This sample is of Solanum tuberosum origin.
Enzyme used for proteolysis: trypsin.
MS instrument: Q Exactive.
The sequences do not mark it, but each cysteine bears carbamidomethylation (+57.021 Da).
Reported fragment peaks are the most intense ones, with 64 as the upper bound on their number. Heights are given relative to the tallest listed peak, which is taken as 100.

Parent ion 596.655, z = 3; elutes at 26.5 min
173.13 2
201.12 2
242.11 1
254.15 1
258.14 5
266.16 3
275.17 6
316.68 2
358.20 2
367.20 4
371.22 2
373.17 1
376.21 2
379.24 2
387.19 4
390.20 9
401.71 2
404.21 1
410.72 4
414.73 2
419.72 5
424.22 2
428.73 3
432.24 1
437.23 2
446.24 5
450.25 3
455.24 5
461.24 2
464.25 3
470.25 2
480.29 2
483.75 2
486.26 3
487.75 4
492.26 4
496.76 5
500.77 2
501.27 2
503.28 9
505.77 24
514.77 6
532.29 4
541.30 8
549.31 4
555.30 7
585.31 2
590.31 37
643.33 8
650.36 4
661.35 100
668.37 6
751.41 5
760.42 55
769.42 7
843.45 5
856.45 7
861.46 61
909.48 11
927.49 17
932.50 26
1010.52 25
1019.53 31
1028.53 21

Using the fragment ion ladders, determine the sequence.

Neutral precursor mass: 1786.943 Da, from m/z 596.655 at charge 3+.

Reading the y ions from the C-terminus, with water plus a proton (19.018) as the start:
y2 275.17: +256.15 = a gap (could be K + Q, in either order)
y3 390.20: +115.03 = D
y4 503.28: +113.08 = L/I
y5 590.31: +87.03 = S
y6 661.35: +71.04 = A
y7 760.42: +99.07 = V
y8 861.46: +101.04 = T
y9 932.50: +71.04 = A
y10 1019.53: +87.03 = S
Gap from the last y ion to MH+: 768.42 = an unassigned stretch

b series | from N-terminus | start H+ (1.007):
b2 266.16: +265.15 = a gap (could be H + K, in either order)
b3 379.24: +113.08 = L/I
b4 480.29: +101.05 = T
b6 668.37: +188.08 = a gap (could be G + M, or S + T, in either order)
b7 769.42: +101.05 = T
b8 856.45: +87.03 = S
b9 927.49: +71.04 = A
b10 1028.53: +101.04 = T

Putting the steps together: (265.15 Da)LT(188.08 Da)TSATVASLD(256.15 Da). This is not a full sequence. I and L are not distinguished.

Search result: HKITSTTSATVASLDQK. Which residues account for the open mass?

HK accounts for the 265.15 gap (calc. 265.154).
ST accounts for the 188.08 gap (calc. 188.080).
QK accounts for the 256.15 gap (calc. 256.154).
Calculated mass 1786.942 Da; observed 1786.943 Da.

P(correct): 0.99
Peak labels:
int(TV-CO) 173.13
int(TV) 201.12
y2-NH3 258.14
b2 266.16
y2 275.17
y3-NH3 373.17
b7-H2O++ 376.21
b3 379.24
int(ASLD) 387.19
y3 390.20
b8-H2O++ 419.72
b8++ 428.73
b9-H2O++ 455.24
b9++ 464.25
b4 480.29
y4-NH3 486.26
y4 503.28
b10-H2O++ 505.77
b10++ 514.77
b5-H2O 549.31
b11-H2O++ 555.30
y5 590.31
b13++ 643.33
b6-H2O 650.36
y6 661.35
b6 668.37
b7-H2O 751.41
y7 760.42
b7 769.42
y8-H2O 843.45
b8 856.45
y8 861.46
b9-H2O 909.48
b9 927.49
y9 932.50
b10-H2O 1010.52
y10 1019.53
b10 1028.53